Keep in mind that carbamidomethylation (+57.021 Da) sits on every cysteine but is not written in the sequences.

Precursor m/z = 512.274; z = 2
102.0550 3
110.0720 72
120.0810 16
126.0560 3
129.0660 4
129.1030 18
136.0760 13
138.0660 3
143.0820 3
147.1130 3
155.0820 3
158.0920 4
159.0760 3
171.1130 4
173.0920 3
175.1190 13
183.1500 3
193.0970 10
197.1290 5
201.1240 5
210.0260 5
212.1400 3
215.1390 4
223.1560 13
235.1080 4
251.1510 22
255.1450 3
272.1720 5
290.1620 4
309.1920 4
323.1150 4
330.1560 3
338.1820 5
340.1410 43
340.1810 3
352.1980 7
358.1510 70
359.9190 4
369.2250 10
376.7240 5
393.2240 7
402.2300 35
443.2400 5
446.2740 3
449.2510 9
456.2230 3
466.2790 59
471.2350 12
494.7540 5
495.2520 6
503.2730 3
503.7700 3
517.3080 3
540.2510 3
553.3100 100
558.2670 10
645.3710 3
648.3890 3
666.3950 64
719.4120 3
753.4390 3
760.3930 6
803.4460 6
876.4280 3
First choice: GYHLSPPPR - secure
Mods: none
Formula: C47H70N14O12
Theoretical neutral mass: 1022.5298 Da
Explained intensity: 79%
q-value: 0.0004
From protein: Integral membrane protein-like protein (C7S16_2377, A0AAW9D0C1)
Location: 93-101
Neutral mass: 1022.533 Da
Matched peaks: 110.0720 imm(H), 136.0760 imm(Y), 158.0920 y1-NH3+, 175.1190 y1+, 193.0970 a2+, 201.1240 internal LS, 223.1560 internal HL-CO, 251.1510 internal HL, 255.1450 y2-NH3+, 272.1720 y2+, 330.1560 a3+, 338.1820 internal HLS, 340.1410 b3-H2O+, 352.1980 y3-NH3+, 358.1510 b3+, 369.2250 y3+, 393.2240 y7-H2O++, 402.2300 y7++, 443.2400 a4+, 449.2510 y4-NH3+, 466.2790 y4+, 471.2350 b4+, 553.3100 y5+, 558.2670 b5+, 648.3890 y6-H2O+, 666.3950 y6+, 803.4460 y7+

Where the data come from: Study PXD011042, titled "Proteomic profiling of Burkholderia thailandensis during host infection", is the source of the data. Species in the dataset: Homo sapiens and Burkholderia thailandensis. The sample: extract: total lysate (input); fraction: gel band 10. Protease used: trypsin. The mass spectrometer was Q Exactive.